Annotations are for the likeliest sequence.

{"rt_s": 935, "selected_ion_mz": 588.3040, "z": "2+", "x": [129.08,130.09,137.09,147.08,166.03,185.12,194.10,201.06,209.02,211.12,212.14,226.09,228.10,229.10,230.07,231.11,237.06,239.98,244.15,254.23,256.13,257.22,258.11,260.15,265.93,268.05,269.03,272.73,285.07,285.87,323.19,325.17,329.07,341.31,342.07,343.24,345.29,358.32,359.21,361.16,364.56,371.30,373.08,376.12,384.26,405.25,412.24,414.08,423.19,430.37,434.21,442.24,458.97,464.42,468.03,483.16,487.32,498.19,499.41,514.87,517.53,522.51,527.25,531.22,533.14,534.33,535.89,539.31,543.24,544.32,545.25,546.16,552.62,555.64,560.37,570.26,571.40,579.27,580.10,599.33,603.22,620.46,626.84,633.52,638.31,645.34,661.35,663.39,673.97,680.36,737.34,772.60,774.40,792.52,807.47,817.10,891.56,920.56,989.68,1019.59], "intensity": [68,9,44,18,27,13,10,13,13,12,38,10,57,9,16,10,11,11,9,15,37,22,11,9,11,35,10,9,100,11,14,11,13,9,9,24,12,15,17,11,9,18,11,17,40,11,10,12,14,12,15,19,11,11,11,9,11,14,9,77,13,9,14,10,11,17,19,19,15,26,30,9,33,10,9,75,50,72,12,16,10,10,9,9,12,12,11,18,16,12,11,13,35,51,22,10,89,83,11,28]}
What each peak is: y2+ +GK(+8.01) (212.14), y4+ +GK(+8.01) (405.25), y5+ +E (534.33), y5++ (268.05), y6+ +E (663.39), y7+ +E (792.52), y8+ +V (891.56), y9++ +H (514.87), b2+ +FH (285.07), b3+ +V (384.26), y1-H2O+ (137.09), precursor-H2O++ (579.27)
Candidates, best first:
* FHVEEEGK(+8.01)GK(+8.01) | near certain
Share of listed intensity explained: 28%
Bonds covered: 7 of 9
Protein: Phosphoglycerate kinase 1 (PGK1, P00558)
Position in protein: 124-133
Taxon: Homo sapiens
Order not shown by the fragments: G7-K8, G9-K10

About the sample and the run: The material is from Homo sapiens. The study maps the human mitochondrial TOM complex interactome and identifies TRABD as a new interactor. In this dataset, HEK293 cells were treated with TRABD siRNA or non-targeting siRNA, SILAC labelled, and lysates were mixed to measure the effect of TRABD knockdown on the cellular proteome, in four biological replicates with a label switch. Recorded for this sample: strain: HEK293 Flp-In T-REx; material: whole cell lysate; medium: SILAC DMEM high glucose with 10% dialyzed FBS; time: 72 h after siRNA transfection; silac mix: TRABD siRNA versus non-targeting siRNA. enzyme=trypsin. The peptide ions were fragmented by HCD; the mass spectrometer was Orbitrap Ascend. Fragment m/z values are accurate only to about 0.5.